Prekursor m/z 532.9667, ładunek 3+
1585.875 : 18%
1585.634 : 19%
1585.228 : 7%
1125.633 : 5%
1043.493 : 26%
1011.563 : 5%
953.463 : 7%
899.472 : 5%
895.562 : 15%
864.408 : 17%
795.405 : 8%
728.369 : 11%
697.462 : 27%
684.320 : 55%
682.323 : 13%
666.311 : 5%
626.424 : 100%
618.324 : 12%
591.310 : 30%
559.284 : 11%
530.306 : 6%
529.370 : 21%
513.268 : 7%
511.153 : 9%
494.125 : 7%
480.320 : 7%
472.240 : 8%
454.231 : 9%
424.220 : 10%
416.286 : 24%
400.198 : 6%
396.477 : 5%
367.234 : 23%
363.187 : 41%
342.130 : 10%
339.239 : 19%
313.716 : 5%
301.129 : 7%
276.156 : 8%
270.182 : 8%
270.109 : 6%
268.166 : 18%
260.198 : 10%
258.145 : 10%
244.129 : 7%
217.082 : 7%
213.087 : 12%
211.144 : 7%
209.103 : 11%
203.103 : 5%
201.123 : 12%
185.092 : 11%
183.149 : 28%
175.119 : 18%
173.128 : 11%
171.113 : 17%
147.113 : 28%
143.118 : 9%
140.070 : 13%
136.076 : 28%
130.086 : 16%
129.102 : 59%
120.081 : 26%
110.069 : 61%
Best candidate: ETEVKDPTAPLGVLK
Assignment confidence: confident
Calculated monoisotopic mass: 1595.8770 Da | Error: +0.8 ppm | Backbone bonds with an ion: 8 of 14 | Organism: Schistosoma mansoni
Annotated peaks:
1585.875 : 18% "unknown"
1585.634 : 19% "unknown"
1585.228 : 7% "unknown"
1125.633 : 5% "unknown"
1043.493 : 26% "unknown"
1011.563 : 5% "unknown"
953.463 : 7% "b9-H2O"
899.472 : 5% "unknown"
895.562 : 15% "y9"
864.408 : 17% "unknown"
795.405 : 8% "unknown"
728.369 : 11% "unknown"
697.462 : 27% "y7"
684.320 : 55% "b6-H2O"
682.323 : 13% "unknown"
666.311 : 5% "unknown"
626.424 : 100% "y6"
618.324 : 12% "unknown"
591.310 : 30% "b11(2+)"
559.284 : 11% "unknown"
530.306 : 6% "unknown"
529.370 : 21% "y5"
513.268 : 7% "unknown"
511.153 : 9% "unknown"
494.125 : 7% "unknown"
480.320 : 7% "internal PLGVL"
472.240 : 8% "internal EVKD"
454.231 : 9% "unknown"
424.220 : 10% "unknown"
416.286 : 24% "y4"
400.198 : 6% "b7(2+)"
396.477 : 5% "unknown"
367.234 : 23% "internal PLGV"
363.187 : 41% "unknown"
342.130 : 10% "b3-H2O"
339.239 : 19% "unknown"
313.716 : 5% "y6(2+)"
301.129 : 7% "unknown"
276.156 : 8% "unknown"
270.182 : 8% "internal LGV"
270.109 : 6% "unknown"
268.166 : 18% "internal PLG"
260.198 : 10% "y2"
258.145 : 10% "unknown"
244.129 : 7% "unknown"
217.082 : 7% "unknown"
213.087 : 12% "b2-H2O"
211.144 : 7% "unknown"
209.103 : 11% "unknown"
203.103 : 5% "a2"
201.123 : 12% "unknown"
185.092 : 11% "unknown"
183.149 : 28% "unknown"
175.119 : 18% "unknown"
173.128 : 11% "unknown"
171.113 : 17% "unknown"
147.113 : 28% "y1"
143.118 : 9% "unknown"
140.070 : 13% "unknown"
136.076 : 28% "unknown"
130.086 : 16% "y1-NH3"
129.102 : 59% "y1-H2O"
120.081 : 26% "unknown"
110.069 : 61% "unknown"

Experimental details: The sample was taken from Schistosoma mansoni. Experimental condition: material: esophageal fragment; time: adult, 45 days after mouse infection. Protease for the digest: trypsin.